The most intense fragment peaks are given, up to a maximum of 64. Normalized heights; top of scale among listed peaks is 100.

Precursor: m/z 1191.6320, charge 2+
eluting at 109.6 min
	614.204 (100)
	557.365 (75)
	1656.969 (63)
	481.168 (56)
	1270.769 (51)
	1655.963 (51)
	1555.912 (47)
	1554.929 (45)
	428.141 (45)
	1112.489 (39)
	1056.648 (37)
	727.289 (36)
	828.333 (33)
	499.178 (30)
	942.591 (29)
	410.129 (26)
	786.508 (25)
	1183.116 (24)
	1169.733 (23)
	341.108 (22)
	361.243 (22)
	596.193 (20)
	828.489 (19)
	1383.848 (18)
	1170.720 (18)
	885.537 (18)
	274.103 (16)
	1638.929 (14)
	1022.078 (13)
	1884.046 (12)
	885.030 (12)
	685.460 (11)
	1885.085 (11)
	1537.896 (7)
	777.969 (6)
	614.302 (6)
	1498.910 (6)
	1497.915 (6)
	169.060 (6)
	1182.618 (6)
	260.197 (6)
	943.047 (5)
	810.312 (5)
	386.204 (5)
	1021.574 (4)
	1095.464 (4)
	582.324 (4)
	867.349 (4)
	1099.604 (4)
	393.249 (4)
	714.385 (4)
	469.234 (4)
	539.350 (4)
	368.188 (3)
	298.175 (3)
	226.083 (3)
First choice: AN[Ammonia-loss]GDSADITGNLTLNGVTKPVTIK (prob. 0.70); or another sequence or form (prob. 0.30)
Marked peaks:
ion	m/z
b7	614.20
y5	557.37
y16 isotope	1656.97
b6-18	481.17
y12	1270.77
y16	1655.96
y15	1554.93
b5	428.14
b12	1112.49
y10	1056.65
b8	727.29
b9	828.33
b6	499.18
y9	942.59
b5-18	410.13
y7	786.51
p-17^2+	1183.12
y11	1169.73
b4	341.11
y3	361.24
b7-18	596.19
y16^2+	828.49
y13	1383.85
y17^2+ isotope	885.54
internal-DSA	274.10
y16-17	1638.93
y17^2+	885.03
y6	685.46
y15-17	1537.90
y15^2+	777.97
y14 isotope	1498.91
y14	1497.92
b2	169.06
p-18^2+	1182.62
y2	260.20
internal-ITGN	386.20
y20^2+	1021.57
b12-17	1095.46
b10-18	867.35
y5-18	539.35
internal-PVT	298.18
b3	226.08

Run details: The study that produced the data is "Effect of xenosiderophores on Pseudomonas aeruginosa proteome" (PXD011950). The sample material stems from Pseudomonas aeruginosa PAO1. Conditions of this sample: strain: PAO1; material: cell lysate; medium: iron-starvation medium. Digestion was done with trypsin. Instrument for these spectra: Q Exactive.